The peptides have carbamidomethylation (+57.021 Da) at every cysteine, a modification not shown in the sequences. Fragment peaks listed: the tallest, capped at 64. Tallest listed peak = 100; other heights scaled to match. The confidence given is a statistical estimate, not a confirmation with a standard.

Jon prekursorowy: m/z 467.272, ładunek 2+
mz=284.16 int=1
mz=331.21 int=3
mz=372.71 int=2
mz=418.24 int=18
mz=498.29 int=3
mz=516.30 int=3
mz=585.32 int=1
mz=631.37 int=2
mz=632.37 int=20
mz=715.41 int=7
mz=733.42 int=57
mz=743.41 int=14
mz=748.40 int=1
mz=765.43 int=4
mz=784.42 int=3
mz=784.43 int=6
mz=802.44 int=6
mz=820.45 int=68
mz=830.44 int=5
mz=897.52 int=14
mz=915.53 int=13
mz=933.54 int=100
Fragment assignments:
- b3-H2O, 284.16
- y3, 331.21
- y4, 418.24
- b4-H2O, 498.29
- b4, 516.30
- b5-H2O, 585.32
- y5, 632.37
- y6-H2O, 715.41
- y6, 733.42
- y7-H2O, 802.44
- y7, 820.45
- prec, 933.54
Candidate: ISTK(hib)SVGR
Confidence: 90%
Lower-ranked matches: -
Explained intensity: 82%
Backbone bonds with an ion: 5 of 7
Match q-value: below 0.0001
Source protein: Protein-glutamine gamma-glutamyltransferase 2 (Tgm2, P21981)
Residues: 426-433
Residues whose order the peaks leave open: V6-R8

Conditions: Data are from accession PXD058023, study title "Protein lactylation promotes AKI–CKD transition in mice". Origin (species): Mus musculus. Experimental condition: material: kidney. Protease for the digest: trypsin. MS used: timsTOF Pro. The software merged each recognised isotope cluster into one peak at charge 1.